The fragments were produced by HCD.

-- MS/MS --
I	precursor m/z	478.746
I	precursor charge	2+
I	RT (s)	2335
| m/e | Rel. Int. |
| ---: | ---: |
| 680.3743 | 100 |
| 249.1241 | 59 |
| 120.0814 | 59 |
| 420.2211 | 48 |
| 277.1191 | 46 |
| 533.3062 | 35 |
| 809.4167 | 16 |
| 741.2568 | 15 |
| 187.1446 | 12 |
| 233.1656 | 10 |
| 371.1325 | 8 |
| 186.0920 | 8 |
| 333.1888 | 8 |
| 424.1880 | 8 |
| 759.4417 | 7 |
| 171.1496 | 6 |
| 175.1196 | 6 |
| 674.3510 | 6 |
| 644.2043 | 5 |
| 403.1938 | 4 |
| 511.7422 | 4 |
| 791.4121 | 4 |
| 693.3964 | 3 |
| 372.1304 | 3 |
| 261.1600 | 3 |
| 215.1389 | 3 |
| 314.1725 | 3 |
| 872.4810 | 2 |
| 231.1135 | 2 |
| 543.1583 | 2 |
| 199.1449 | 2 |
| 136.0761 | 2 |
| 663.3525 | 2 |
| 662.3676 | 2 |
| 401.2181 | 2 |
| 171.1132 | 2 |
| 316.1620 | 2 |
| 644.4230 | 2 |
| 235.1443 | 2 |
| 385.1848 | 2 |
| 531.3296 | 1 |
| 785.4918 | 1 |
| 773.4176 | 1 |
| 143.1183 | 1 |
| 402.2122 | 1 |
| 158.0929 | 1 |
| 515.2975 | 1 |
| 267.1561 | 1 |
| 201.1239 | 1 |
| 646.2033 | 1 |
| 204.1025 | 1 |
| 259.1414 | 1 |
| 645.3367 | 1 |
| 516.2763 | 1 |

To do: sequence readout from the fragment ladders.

A precursor at m/z 478.746 with charge 2+ means a neutral mass of 955.477 Da.

From a start of water plus a proton (19.018), the y ions read from the C-terminal end:
y1 175.1196: +156.1018 = R
y3 333.1888: +158.0692 = a gap that fits A + S, or G + T (order open)
y4 420.2211: +87.0323 = S
y5 533.3062: +113.0851 = L/I
y6 680.3743: +147.0681 = F
y7 809.4167: +129.0424 = E
Interval from the last y ion to the full peptide (MH+): 147.07 = F

b series, N-terminal end first, starting from the mass of a proton (1.007):
b2 277.1191: +276.1118 = a gap that fits E + F (order open)
b3 424.1880: +147.0689 = F

Reading, N- to C-terminus: FEFLS<gap 158.0692>R (unresolved stretches are given as masses). Read L as L or I.

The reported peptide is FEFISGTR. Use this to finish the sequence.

The gap of 158.0692 is GT, calculated 158.069.
The whole peptide comes to 955.476 Da, against 955.477 measured.

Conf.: very high, 99%
Ion assignments: 680.3743 = y6 | 249.1241 = a2 | 120.0814 = F immonium | 420.2211 = y4 | 277.1191 = b2 | 533.3062 = y5 | 809.4167 = y7 | 233.1656 = internal FI-CO | 333.1888 = y3 | 424.1880 = b3 | 175.1196 = y1 | 403.1938 = y4-NH3 | 791.4121 = y7-H2O | 261.1600 = internal FI | 663.3525 = y6-NH3 | 662.3676 = y6-H2O | 316.1620 = y3-NH3 | 402.2122 = y4-H2O | 158.0929 = y1-NH3 | 515.2975 = y5-H2O | 267.1561 = y5 2+ | 201.1239 = internal IS | 259.1414 = y2-NH3 | 516.2763 = y5-NH3